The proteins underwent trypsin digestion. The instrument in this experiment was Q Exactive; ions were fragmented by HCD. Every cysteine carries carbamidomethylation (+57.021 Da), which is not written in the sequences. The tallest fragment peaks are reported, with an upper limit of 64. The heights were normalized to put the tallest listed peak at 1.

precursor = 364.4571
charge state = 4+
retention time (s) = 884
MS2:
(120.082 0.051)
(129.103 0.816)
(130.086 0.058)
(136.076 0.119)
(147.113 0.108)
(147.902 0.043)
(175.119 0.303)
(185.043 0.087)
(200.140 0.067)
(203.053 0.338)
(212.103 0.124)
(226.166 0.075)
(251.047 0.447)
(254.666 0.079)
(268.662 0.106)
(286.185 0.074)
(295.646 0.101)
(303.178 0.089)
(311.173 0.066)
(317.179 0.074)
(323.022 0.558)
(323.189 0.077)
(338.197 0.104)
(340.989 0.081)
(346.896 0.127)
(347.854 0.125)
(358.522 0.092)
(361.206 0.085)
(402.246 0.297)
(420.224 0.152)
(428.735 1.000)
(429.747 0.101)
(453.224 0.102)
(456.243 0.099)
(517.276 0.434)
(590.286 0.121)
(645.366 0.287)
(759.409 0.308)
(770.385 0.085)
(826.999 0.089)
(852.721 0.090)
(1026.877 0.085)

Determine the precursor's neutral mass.
M = (m/z − 1.00728) × 4 = 1453.799 Da.

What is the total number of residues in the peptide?
It has 13 residues.

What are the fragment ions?
* 175.119 = y(1)
* 303.178 = y(2)
* 402.246 = y(3)
* 517.276 = y(4)
* 645.366 = y(5)
* 323.189 = y(5)++
* 759.409 = y(6)
* 428.735 = y(7)++
* 420.224 = y(7)-NH3++

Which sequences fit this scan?
1. VKAQTAPNKDVQR (prob. 0.99)

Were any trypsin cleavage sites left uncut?
Cleavage did not occur after K2 and K9; the total is 2.

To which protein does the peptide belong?
Alanine--tRNA ligase, cytoplasmic (AARS1, P49588), residues 781 to 793.